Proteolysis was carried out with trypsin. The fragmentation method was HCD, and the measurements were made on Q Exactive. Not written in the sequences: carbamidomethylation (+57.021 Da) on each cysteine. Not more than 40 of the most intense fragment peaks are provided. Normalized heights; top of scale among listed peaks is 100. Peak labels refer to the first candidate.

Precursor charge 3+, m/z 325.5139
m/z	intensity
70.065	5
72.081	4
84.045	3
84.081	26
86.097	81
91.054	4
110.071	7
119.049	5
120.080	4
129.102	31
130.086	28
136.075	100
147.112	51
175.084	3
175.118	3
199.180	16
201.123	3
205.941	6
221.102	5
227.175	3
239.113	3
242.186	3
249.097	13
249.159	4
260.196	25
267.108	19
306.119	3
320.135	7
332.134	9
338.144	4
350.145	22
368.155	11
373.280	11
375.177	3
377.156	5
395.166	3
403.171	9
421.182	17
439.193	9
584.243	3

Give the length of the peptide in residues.
Residues: 8.

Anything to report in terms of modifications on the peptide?
No.

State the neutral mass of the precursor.
973.520 Da, the result of (m/z minus 1.00728) times 3.

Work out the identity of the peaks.
147.112 is y1 +K; 260.196 is y2 +I; 373.280 is y3 +L; 267.108 is b2 +EH; 368.155 is b3 +T; 439.193 is b4 +A; 129.102 is y1-H2O; 130.086 is y1-NH3; 242.186 is y2-H2O; 249.097 is b2-H2O; 350.145 is b3-H2O; 421.182 is b4-H2O; 584.243 is b5-H2O; 239.113 is a2; 199.180 is internal-LI-CO; 227.175 is internal-LI; 84.045 is E-H2O immonium; 84.081 is K-NH3 immonium; 86.097 is L/I immonium; 110.071 is H immonium; 136.075 is Y immonium

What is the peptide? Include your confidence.
EHTAYLIK 0.99

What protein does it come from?
Cytochrome b-c1 complex subunit 1, mitochondrial (Uqcrc1, Q9CZ13), residues 127 to 134.

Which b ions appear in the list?
b2, b3 and b4.

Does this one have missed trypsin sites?
No.

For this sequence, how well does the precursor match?
We calculate m/z 325.5150, so the error is -3.5 ppm.